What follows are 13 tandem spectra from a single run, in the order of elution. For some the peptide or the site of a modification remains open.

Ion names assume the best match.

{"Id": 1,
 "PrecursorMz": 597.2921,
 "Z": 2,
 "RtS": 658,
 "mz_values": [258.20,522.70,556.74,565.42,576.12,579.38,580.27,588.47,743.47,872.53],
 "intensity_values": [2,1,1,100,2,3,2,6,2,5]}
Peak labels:
ion	m/z
prec-H2O++	588.47
b4	743.47
b5	872.53
Best match: [+229.1629]-QQQEEM[+15.9949]R (90%)
Modifications: a TMT 6/10/11-plex tag on the N-terminus and oxidation on M6
Calculated monoisotopic mass: 1192.5709 Da
Precursor mass error: -1.1 ppm
Explained intensity: 10%

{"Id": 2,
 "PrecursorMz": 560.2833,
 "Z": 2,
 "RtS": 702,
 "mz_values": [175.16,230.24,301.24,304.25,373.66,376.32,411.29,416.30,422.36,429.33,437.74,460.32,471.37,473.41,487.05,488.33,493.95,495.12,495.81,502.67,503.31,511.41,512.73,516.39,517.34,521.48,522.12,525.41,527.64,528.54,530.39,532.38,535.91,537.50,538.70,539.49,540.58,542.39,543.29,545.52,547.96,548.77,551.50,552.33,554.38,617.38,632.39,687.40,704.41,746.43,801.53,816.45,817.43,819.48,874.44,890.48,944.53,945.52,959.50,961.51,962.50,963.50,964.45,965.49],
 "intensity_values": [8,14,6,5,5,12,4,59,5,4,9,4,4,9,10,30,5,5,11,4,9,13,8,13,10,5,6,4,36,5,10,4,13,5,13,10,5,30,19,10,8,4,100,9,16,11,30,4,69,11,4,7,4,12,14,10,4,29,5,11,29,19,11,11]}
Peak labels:
ion	m/z
y1	175.16
b1	301.24
b2	416.30
y4-NH3	471.37
y4	488.33
b3	503.31
prec-H2O++	551.50
y5	617.38
b4	632.39
y6-NH3	687.40
y6	704.41
b5	746.43
y7-H2O	801.53
y7	819.48
b6	874.44
b7	945.52
Best match: [+229.1629]-ADSENQAR (99%)
Modifications: a TMT 6/10/11-plex tag on the N-terminus
Calculated monoisotopic mass: 1118.5519 Da
Precursor mass error: +0.1 ppm
Explained intensity: 46%

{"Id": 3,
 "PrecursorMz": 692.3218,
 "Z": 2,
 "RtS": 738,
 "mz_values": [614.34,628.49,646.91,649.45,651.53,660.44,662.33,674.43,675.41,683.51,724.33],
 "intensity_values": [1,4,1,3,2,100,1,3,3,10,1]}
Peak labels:
ion	m/z
b4	660.44
prec-H2O++	683.51
Best match: [+229.1629]-TEAESNSNM[+15.9949]R (60%); anything else (40%)

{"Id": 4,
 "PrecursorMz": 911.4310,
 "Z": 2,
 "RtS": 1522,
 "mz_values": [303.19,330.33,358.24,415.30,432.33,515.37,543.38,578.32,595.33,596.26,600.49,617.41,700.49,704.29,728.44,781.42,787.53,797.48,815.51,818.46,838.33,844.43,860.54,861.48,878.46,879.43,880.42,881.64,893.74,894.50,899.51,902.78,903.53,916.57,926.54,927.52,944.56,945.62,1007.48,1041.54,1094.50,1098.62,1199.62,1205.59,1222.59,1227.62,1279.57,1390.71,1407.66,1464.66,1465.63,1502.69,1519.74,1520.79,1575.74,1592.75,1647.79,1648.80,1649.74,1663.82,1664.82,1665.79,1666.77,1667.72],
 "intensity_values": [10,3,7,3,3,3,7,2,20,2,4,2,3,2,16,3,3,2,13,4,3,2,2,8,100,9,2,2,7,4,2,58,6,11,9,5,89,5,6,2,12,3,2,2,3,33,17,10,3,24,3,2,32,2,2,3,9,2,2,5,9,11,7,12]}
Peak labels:
ion	m/z
y2	303.19
a1	330.33
b1	358.24
b2	415.30
y3	432.33
a3	515.37
b3	543.38
y4-NH3	578.32
y4	595.33
y4 M+1	596.26
b4	600.49
a5	700.49
b5	728.44
y6	781.42
a6	787.53
b6-H2O	797.48
b6	815.51
y7-NH3	861.48
y7	878.46
y7 M+1	879.43
prec-H2O++	902.78
a7	916.57
b7-H2O	926.54
b7	944.56
b7 M+1	945.62
y8	1007.48
b8	1041.54
y9	1094.50
b9	1098.62
y10-NH3	1205.59
y10	1222.59
b10	1227.62
y11	1279.57
b11	1390.71
y12	1407.66
y13	1464.66
y13 M+1	1465.63
b12-NH3	1502.69
b12	1519.74
b12 M+1	1520.79
b13	1647.79
b13 M+1	1648.80
Best match: [+229.1629]-QGQGQSEPGEYEQR (99%)
Modifications: a TMT 6/10/11-plex tag on the N-terminus
Calculated monoisotopic mass: 1820.8492 Da
Precursor mass error: -1.0 ppm
Explained intensity: 85%

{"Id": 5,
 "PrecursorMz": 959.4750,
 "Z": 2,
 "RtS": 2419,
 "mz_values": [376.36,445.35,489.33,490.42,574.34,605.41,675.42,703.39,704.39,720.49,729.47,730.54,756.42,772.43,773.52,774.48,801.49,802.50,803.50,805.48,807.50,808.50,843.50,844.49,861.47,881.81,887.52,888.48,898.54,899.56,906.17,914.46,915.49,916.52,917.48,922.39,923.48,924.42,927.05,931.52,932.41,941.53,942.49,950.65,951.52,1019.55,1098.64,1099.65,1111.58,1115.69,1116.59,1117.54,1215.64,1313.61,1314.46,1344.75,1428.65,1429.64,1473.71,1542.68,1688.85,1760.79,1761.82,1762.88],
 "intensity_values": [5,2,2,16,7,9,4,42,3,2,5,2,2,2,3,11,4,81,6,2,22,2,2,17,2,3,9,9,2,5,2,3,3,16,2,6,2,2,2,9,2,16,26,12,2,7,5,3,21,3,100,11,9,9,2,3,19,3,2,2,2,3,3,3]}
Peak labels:
ion	m/z
y1	376.36
b2	445.35
y2	490.42
b3	574.34
y3	605.41
a4	675.42
b4	703.39
b4 M+1	704.39
y4	720.49
a5	774.48
y12++	801.49
b5	802.50
b5 M+1	803.50
y5	807.50
y5 M+1	808.50
b6	899.56
y6	922.39
y6 M+1	923.48
prec-H2O++	950.65
y7	1019.55
y8-H2O	1098.64
b8	1111.58
y8	1116.59
y8 M+1	1117.54
y9	1215.64
b10	1313.61
b10 M+1	1314.46
y10	1344.75
b11	1428.65
b11 M+1	1429.64
y11	1473.71
b12	1542.68
Best match: [+229.1629]-SQEEVPPDSDDNK[+229.1629] (99%)
Modifications: a TMT 6/10/11-plex tag on the N-terminus and a TMT 6/10/11-plex tag on K13
Calculated monoisotopic mass: 1916.9369 Da
Precursor mass error: -0.8 ppm
Explained intensity: 73%

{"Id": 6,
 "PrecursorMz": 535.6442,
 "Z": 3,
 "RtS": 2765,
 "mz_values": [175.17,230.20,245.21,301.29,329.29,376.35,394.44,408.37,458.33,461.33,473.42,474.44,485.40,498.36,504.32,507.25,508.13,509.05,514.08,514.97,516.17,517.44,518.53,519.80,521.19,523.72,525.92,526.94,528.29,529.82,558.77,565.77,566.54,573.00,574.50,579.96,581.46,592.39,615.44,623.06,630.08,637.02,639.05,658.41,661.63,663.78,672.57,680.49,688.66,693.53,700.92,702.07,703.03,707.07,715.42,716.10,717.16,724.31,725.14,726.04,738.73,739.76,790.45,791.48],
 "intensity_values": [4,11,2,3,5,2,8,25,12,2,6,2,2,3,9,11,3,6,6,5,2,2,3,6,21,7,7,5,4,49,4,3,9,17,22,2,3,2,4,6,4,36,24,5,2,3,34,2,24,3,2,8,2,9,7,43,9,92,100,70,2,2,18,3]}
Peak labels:
ion	m/z
y1	175.17
a1	301.29
b1	329.29
b3++	408.37
b2	458.33
y4	461.33
b5++	507.25
prec-H2O+++	529.82
b6++	573.00
y8++	574.50
y5	592.39
b7++	637.02
y9++	639.05
b8++	672.57
b9-H2O++	707.07
b9++	716.10
y7	790.45
y7 M+1	791.48
Best match: [+229.1629]-VEK[+229.1629]PTMQASR (99%)
Modifications: a TMT 6/10/11-plex tag on the N-terminus and a TMT 6/10/11-plex tag on K3
Calculated monoisotopic mass: 1603.9122 Da
Precursor mass error: -0.9 ppm
Explained intensity: 39%

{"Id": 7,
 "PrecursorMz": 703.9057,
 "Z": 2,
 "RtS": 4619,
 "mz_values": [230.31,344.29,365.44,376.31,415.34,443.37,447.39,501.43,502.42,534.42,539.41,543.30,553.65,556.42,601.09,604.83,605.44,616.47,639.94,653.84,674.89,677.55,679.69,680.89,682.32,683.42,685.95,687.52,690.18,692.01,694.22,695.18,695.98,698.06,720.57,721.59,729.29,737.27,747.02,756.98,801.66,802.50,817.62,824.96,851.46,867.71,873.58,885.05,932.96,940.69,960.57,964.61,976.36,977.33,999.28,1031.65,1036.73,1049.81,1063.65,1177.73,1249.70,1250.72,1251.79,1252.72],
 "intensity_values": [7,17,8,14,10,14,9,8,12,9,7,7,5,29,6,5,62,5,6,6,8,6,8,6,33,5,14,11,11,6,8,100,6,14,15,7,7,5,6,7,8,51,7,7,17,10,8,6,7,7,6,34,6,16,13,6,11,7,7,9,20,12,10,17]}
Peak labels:
ion	m/z
b1	344.29
y1	376.31
a2	415.34
b2	443.37
y2	447.39
y3	534.42
b3-NH3	539.41
b3	556.42
y4	605.44
b4	687.52
prec-H2O++	695.18
y5	720.57
y5 M+1	721.59
b5	802.50
y6	851.46
b6	873.58
b7	960.57
y7	964.61
b8	1031.65
y8	1063.65
Best match: [+229.1629]-NVLMDASAK[+229.1629] (99%)
Modifications: a TMT 6/10/11-plex tag on the N-terminus and a TMT 6/10/11-plex tag on K9
Calculated monoisotopic mass: 1405.8005 Da
Precursor mass error: -2.6 ppm
Explained intensity: 52%

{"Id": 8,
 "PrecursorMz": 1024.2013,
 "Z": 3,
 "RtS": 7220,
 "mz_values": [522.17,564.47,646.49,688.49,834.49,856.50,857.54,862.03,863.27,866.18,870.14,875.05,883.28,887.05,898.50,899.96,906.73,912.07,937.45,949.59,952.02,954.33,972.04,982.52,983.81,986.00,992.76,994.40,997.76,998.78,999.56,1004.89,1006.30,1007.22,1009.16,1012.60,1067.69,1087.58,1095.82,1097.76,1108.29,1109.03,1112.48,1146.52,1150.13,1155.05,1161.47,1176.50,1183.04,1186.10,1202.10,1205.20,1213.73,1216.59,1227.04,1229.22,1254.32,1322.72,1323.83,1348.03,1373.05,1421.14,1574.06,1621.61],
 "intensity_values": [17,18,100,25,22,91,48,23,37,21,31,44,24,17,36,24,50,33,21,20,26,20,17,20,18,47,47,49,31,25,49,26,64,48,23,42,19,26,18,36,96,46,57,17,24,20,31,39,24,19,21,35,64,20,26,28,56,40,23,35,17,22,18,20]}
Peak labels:
ion	m/z
y3	564.47
b4	646.49
b6	856.50
b6 M+1	857.54
y14-H2O++	866.18
b15++	870.14
y14++	875.05
y6	898.50
y7-NH3	982.52
y7	999.56
b8	1067.69
y19++	1108.29
y8	1112.48
b22++	1254.32
b11	1322.72
b11 M+1	1323.83
b24++	1348.03
Best match: [+229.1629]-SDTIPIPNGVVTNNSGYITNGYMGK[+229.1629] (90%)
Modifications: a TMT 6/10/11-plex tag on the N-terminus and a TMT 6/10/11-plex tag on K25
Calculated monoisotopic mass: 3069.5847 Da
Precursor mass error: -0.8 ppm
Explained intensity: 36%

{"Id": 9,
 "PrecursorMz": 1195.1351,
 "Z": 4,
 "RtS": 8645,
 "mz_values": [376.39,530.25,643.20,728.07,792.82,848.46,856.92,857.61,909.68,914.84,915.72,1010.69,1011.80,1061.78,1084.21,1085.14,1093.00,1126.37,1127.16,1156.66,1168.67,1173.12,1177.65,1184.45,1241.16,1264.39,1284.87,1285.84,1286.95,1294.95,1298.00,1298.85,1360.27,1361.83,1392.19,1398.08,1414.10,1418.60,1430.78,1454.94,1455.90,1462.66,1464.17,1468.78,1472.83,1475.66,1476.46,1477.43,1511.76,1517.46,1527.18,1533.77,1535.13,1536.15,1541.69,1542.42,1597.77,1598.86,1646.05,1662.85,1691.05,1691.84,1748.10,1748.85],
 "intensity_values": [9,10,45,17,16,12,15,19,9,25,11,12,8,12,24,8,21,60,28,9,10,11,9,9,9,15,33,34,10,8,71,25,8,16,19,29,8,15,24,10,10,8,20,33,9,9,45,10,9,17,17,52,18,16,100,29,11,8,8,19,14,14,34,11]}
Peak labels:
ion	m/z
y1	376.39
y7++	643.20
y10++	792.82
y12++	914.84
b17++	1061.78
b18++	1126.37
y18++	1264.39
y7	1284.87
b21++	1298.00
b22++	1361.83
y8	1398.08
b23++	1418.60
b34+++	1430.78
y9	1454.94
y9 M+1	1455.90
b11	1472.83
b24++	1475.66
y23++	1527.18
a12	1541.69
b26++	1597.77
b28++	1691.05
Best match: [+229.1629]-C[+57.0215]SEGSFLLTTFPRPVTVEPMDQLDDEEGLPEK[+229.1629]LVIK[+229.1629] (99%)
Modifications: a TMT 6/10/11-plex tag on the N-terminus, carbamidomethylation on C1, a TMT 6/10/11-plex tag on K32 and a TMT 6/10/11-plex tag on K36
Calculated monoisotopic mass: 4776.5214 Da
Precursor mass error: -2.1 ppm
Explained intensity: 44%

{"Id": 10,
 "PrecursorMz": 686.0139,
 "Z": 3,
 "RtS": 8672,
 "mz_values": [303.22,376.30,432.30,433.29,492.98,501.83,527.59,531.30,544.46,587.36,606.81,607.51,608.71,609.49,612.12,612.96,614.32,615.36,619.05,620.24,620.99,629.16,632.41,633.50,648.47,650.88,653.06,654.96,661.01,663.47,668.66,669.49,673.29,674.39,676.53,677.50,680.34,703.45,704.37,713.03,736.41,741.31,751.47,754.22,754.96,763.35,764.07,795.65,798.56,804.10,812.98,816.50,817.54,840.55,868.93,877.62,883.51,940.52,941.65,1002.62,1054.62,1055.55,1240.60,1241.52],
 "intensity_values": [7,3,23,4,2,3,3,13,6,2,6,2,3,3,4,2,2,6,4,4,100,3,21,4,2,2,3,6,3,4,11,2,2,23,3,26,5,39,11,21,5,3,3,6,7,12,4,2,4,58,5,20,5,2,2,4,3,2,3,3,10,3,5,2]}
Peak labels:
ion	m/z
y2	303.22
y3	432.30
y3 M+1	433.29
y8++	501.83
y4	531.30
y5-NH3	615.36
b9++	620.99
y5	632.41
y5 M+1	633.50
y11++	661.01
b10-H2O++	668.66
b10++	677.50
y6	703.45
y6 M+1	704.37
b11++	713.03
b5	736.41
b12++	763.35
y7-H2O	798.56
b13-H2O++	804.10
b13++	812.98
y7	816.50
y7 M+1	817.54
b14++	877.62
b6	883.51
b7	940.52
b15++	941.65
y8	1002.62
b8	1054.62
b8 M+1	1055.55
b9	1240.60
b9 M+1	1241.52
Best match: [+229.1629]-AAFGC[+57.0215]FGNWLATVEQR (99%)
Modifications: a TMT 6/10/11-plex tag on the N-terminus and carbamidomethylation on C5
Calculated monoisotopic mass: 2055.0199 Da
Precursor mass error: -0.0 ppm
Explained intensity: 76%

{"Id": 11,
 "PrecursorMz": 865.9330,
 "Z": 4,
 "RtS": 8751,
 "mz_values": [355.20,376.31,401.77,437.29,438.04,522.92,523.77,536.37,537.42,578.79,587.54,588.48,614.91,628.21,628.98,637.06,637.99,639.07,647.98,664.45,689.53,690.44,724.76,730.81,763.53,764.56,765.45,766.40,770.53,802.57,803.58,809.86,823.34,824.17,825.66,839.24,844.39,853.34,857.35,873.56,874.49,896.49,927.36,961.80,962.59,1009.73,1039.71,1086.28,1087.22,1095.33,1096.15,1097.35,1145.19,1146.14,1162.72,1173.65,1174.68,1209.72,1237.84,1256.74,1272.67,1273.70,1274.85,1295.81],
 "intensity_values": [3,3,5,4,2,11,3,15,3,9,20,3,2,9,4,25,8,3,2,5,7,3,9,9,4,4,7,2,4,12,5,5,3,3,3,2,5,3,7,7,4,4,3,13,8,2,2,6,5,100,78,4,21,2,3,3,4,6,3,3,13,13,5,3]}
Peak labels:
ion	m/z
y1	376.31
b8++	522.92
y2	536.37
y2 M+1	537.42
b9++	587.54
b10++	637.06
y3	664.45
b4	689.53
b4 M+1	690.44
y4	765.45
y4 M+1	766.40
b13++	770.53
b5	802.57
b5 M+1	803.58
b6	873.56
b6 M+1	874.49
y5	896.49
y14++	961.80
y17++	1095.33
b9	1173.65
y20++	1237.84
b10	1272.67
b10 M+1	1273.70
Best match: [+229.1629]-MNTLLANGEVPGLFEGDEYATLMTQC[+57.0215]K[+229.1629] (99%)
Modifications: a TMT 6/10/11-plex tag on the N-terminus, carbamidomethylation on C26 and a TMT 6/10/11-plex tag on K27
Calculated monoisotopic mass: 3459.7130 Da
Precursor mass error: -2.9 ppm
Explained intensity: 51%

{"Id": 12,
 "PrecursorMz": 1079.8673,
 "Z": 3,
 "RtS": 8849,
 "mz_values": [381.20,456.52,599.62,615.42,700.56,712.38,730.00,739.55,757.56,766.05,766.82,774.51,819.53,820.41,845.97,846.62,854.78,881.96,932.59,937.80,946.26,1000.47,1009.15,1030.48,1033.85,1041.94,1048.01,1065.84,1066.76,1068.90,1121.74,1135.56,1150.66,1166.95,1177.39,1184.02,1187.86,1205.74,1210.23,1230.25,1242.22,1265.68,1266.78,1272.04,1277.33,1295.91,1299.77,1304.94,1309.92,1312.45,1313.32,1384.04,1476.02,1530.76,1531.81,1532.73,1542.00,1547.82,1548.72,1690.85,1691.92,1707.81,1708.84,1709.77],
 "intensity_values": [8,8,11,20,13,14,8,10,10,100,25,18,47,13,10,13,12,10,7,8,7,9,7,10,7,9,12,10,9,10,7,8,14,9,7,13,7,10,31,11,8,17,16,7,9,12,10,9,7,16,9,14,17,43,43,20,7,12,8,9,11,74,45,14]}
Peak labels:
ion	m/z
b2	456.52
y6	615.42
b4	700.56
b5-H2O	739.55
b5	757.56
y15++	766.05
b13++	774.51
y8	819.53
y8 M+1	820.41
y16++	845.97
b14++	854.78
y9	932.59
y18++	946.26
b8	1000.47
y20++	1068.90
y11	1150.66
y23++	1184.02
b21++	1210.23
y12	1265.68
y12 M+1	1266.78
b23++	1312.45
b27++	1476.02
y15	1530.76
y15 M+1	1531.81
b13	1547.82
b13 M+1	1548.72
y16	1690.85
y16 M+1	1691.92
b14	1707.81
b14 M+1	1708.84
Best match: [+229.1629]-IIMIGDGATDMEAC[+57.0215]PPADAFIGFGGNVIR (99%)
Modifications: a TMT 6/10/11-plex tag on the N-terminus and carbamidomethylation on C14
Calculated monoisotopic mass: 3236.5871 Da
Precursor mass error: -2.2 ppm
Explained intensity: 66%

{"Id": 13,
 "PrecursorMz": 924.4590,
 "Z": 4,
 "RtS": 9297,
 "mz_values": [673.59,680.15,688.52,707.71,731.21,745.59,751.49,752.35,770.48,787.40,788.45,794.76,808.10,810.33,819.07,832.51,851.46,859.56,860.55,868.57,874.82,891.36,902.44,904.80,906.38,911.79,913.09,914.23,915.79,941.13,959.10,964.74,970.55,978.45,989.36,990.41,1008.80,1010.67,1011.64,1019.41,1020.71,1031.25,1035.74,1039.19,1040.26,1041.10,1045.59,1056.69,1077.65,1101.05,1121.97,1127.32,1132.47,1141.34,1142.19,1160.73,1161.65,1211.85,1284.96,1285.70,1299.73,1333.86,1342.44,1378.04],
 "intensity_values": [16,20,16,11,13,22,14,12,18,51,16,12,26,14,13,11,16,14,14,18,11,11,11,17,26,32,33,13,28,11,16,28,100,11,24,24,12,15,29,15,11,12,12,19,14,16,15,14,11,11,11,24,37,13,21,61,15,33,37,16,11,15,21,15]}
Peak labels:
ion	m/z
b5	787.40
b5 M+1	788.45
y14++	851.46
b14++	941.13
y24+++	970.55
y17++	1039.19
y18++	1132.47
y19++	1160.73
y21++	1284.96
y22++	1342.44
Best match: [+229.1629]-TVENNPQDFTGWVYLLQYVEQENHLMAAR (99%)
Modifications: a TMT 6/10/11-plex tag on the N-terminus
Calculated monoisotopic mass: 3693.8089 Da
Precursor mass error: -0.5 ppm
Explained intensity: 29%

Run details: Sample organism: Homo sapiens. Cleavage enzyme: trypsin. Fragmentation by CID; spectra measured on Orbitrap Fusion Lumos. Fragment tolerance: 0.5 m/z.